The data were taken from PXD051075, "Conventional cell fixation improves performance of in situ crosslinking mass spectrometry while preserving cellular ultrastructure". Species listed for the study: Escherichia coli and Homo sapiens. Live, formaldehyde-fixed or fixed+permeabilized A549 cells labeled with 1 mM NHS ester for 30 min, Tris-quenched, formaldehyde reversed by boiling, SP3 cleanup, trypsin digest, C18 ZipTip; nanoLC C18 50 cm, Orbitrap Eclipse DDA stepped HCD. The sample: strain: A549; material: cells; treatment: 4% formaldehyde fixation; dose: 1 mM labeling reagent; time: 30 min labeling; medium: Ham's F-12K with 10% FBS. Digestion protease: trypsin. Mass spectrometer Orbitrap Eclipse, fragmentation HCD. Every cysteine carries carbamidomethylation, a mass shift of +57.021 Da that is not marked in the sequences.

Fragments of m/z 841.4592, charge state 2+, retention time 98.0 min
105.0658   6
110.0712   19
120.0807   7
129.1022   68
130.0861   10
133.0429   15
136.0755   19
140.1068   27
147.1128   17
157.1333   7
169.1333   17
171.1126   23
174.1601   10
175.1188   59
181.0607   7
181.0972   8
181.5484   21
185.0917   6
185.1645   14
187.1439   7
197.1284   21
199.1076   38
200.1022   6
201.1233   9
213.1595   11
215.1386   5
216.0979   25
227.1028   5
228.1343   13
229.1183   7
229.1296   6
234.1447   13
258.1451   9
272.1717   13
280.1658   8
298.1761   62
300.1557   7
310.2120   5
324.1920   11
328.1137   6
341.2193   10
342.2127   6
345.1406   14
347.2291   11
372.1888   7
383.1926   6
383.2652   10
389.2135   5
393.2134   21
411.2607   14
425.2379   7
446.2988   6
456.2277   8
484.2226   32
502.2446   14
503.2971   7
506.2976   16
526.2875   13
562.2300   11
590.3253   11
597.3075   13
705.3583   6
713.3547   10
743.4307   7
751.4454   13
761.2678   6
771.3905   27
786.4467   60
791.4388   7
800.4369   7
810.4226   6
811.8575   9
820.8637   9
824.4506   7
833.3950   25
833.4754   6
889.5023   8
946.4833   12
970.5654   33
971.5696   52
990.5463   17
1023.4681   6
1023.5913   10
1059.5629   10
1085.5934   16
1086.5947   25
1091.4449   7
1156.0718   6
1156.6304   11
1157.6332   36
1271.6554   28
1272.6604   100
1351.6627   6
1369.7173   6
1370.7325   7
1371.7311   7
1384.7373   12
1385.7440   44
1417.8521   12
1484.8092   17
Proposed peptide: TPVIDADK[Propionyl]PVSSQLR
Probability: 0.90
Mass error: -0.5 ppm; Matched intensity: 27%; Protein: Cytoplasmic dynein 1 heavy chain 1 (DYNC1H1, Q14204); Residues: 122-136; Organism: Homo sapiens; Residues whose order the peaks leave open: T1-P2, P9-V10, S12-L14
Identified fragments: 171.11 a2, 175.12 y1, 181.10 b2-H2O, 199.11 b2, 280.17 b3-H2O, 298.18 b3, 300.16 internal IDA, 310.21 internal PVI, 383.27 a4, 411.26 b4, 425.24 internal PVID, 503.30 y4, 526.29 b5, 590.33 y5, 786.45 y7, 970.57 y8, 1085.59 y9, 1156.63 y10, 1271.66 y11, 1384.74 y12